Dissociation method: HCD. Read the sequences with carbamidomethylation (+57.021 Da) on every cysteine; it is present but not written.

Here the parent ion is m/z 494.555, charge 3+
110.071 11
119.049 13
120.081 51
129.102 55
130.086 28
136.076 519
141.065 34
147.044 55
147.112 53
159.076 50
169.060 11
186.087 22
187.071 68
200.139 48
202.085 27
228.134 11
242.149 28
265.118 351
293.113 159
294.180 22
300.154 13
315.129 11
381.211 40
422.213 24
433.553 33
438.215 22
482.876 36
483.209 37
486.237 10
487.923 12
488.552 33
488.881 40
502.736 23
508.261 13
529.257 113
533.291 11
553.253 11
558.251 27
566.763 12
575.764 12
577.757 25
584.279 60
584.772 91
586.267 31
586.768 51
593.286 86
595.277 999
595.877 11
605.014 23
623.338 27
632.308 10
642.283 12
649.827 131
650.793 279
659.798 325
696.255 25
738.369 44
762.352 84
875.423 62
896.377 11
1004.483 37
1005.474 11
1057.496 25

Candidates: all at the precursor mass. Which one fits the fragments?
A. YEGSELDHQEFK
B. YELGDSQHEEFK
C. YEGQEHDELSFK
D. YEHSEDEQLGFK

Answer: C
Matched b and y ion counts: 6 for A, 5 for B, 12 for C and 5 for D.

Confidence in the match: 0.99
Ions assigned: y10++ = 595.277 | imm. Y = 136.076 | a2 = 265.118 | y11++ = 659.798 | y11-H2O++ = 650.793 | b2 = 293.113 | int. EG = 187.071 | y7 = 875.423 | y1-H2O = 129.102 | y1 = 147.112 | y10-NH3++ = 586.768 | imm. F = 120.081 | int. EG-CO = 159.076 | y6 = 738.369 | precursor-NH3+++ = 488.881 | y3 = 381.211 | precursor-H2O+++ = 488.552 | y10-H2O++ = 586.267 | y1-NH3 = 130.086 | y5 = 623.338 | y9-NH3++ = 558.251 | y8++ = 502.736 | y7++ = 438.215 | int. GQ = 186.087 | y2 = 294.180 | y9++ = 566.763 | int. EG-H2O = 169.060 | int. EGQ = 315.129 | imm. H = 110.071